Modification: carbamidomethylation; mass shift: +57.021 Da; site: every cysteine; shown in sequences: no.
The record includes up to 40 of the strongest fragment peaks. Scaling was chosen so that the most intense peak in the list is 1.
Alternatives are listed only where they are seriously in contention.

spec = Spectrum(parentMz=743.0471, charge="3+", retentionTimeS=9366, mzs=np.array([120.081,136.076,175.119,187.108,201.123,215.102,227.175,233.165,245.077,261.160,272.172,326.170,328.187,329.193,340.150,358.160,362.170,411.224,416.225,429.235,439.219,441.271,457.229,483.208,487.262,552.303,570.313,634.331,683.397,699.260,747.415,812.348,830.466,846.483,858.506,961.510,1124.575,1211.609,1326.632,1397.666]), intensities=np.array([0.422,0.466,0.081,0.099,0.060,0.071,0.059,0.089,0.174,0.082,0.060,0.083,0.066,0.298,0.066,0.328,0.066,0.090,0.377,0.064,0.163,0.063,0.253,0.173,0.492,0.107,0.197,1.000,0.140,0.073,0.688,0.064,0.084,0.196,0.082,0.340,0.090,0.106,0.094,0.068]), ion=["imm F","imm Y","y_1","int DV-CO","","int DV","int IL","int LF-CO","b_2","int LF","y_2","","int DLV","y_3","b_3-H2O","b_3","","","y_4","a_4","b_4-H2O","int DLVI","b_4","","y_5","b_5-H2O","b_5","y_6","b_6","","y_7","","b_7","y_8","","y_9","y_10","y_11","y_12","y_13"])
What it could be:
* EDLVILFADSYDVLFASGPR (prob. 0.99)
Precursor mass error: -0.6 ppm; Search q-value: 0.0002; Protein's organism: Homo sapiens; Measured neutral mass: 2226.119 Da; Residues the ladder does not order: E1-D2

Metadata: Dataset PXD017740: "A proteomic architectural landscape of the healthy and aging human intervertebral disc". The sample analysed here came from Homo sapiens. Proteins were proteolysed with trypsin. MS2 spectra: HCD, acquired on Orbitrap Fusion Lumos.